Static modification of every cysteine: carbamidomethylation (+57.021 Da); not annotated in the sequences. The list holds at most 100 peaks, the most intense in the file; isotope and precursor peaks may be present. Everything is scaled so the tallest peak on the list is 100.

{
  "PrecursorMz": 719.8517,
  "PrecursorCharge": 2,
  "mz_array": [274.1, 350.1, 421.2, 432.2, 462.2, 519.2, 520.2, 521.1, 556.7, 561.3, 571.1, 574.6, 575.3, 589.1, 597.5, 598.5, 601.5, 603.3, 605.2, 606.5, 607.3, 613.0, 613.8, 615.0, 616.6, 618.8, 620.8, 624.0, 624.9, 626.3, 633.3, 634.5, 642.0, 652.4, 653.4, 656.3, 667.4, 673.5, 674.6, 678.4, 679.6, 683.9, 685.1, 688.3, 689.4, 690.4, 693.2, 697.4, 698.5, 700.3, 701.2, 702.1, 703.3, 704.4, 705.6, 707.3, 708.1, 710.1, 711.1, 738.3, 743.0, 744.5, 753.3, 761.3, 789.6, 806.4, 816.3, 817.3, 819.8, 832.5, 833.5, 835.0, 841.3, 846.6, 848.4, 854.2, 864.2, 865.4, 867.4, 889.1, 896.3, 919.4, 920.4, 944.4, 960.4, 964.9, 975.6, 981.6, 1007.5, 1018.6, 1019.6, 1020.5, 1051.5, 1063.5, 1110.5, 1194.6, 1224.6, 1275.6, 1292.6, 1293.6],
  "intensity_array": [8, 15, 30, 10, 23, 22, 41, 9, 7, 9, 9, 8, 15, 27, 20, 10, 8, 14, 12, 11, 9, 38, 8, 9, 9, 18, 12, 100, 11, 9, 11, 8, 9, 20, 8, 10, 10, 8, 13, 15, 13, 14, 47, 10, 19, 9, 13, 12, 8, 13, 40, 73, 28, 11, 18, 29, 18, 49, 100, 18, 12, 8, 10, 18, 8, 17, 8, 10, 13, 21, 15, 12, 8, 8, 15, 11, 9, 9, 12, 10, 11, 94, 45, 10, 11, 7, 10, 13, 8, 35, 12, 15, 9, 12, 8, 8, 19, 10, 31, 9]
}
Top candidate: SDFAVSAQNSWVK (99%)
PTMs: none
Elemental formula: C64H95N17O21
Monoisotopic mass: 1437.6888 Da
Share of listed intensity explained: 29%
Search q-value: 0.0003
Protein's organism: Ceratopteris richardii
Precursor neutral mass: 1437.689 Da
Ion assignments:
432.2 y3
519.2 y4
633.3 y5
761.3 y6
832.5 y7
919.4 y8
1018.6 y9
618.8 y11(2+)
350.1 b3
421.2 b4
520.2 b5
678.4 b7
806.4 b8
1007.5 b10
1292.6 b12
744.5 y6-NH3
711.1 parent-H2O(2+)
521.1 b5 13C
1019.6 y9 13C
1293.6 b12 13C

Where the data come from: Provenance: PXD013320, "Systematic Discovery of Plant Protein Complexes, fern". In terms of species, the sample is from Ceratopteris richardii. Experimental condition: run type: fraction series; material: frond extract; extract: native extract, size exclusion chromatography. The proteins underwent trypsin digestion. Note that the instrument was Orbitrap Fusion. Expect fragment mass errors of up to 0.5 m/z.